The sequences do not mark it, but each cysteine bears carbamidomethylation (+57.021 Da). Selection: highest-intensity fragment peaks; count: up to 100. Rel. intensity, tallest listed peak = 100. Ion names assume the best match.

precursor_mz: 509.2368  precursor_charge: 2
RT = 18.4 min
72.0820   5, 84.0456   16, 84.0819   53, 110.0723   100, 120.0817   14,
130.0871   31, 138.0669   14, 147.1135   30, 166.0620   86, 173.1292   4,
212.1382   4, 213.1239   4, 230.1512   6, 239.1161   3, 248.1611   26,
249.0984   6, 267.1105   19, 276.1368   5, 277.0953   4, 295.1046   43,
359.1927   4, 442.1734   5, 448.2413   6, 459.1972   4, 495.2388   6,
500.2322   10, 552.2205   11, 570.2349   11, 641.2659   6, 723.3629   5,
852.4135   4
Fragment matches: 147.11 is y1 +K; 248.16 is y2 +T; 448.24 is y4 +AE; 723.36 is y6 +FQ; 852.41 is y7 +E; 166.06 is b1 +(fo)-H; 295.10 is b2 +E; 442.17 is b3 +F; 570.23 is b4 +Q; 641.27 is b5 +A; 130.09 is y1-NH3; 230.15 is y2-H2O; 359.19 is y3-H2O; 277.10 is b2-H2O; 552.22 is b4-H2O; 138.07 is a1; 267.11 is a2; 500.23 is precursor-H2O 2+; 276.14 is internal-FQ; 84.05 is imm E-H2O; 84.08 is imm K-NH3; 110.07 is imm H; 120.08 is imm F
Putative peptide: (fo)-HEFQAETK [strong]
Modifications: formylation on the N-terminus | Molecular formula: C44H64N12O16 | Precursor mass error: +2.7 ppm | Explained intensity: 93% | Bonds covered: 7 of 7 | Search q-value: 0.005 | Protein match: Heat shock protein 75 kDa, mitochondrial (TRAP1, Q12931) | Position in protein: 88-95 | Protein's organism: Homo sapiens | Neutral mass: 1016.459 Da | Stretches of unproven order: none

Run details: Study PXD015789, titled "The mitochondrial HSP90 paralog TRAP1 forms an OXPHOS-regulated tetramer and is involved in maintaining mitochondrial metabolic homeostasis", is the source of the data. Taxonomy: Homo sapiens. Sample details: strain: HEK293T; material: mitochondrial lysate pull-down; treatment: bait: TRAP1 ΔStrap (hyperactive ATPase). Proteins were subjected to digestion with trypsin. The instrument was Q Exactive, and the fragmentation method was HCD.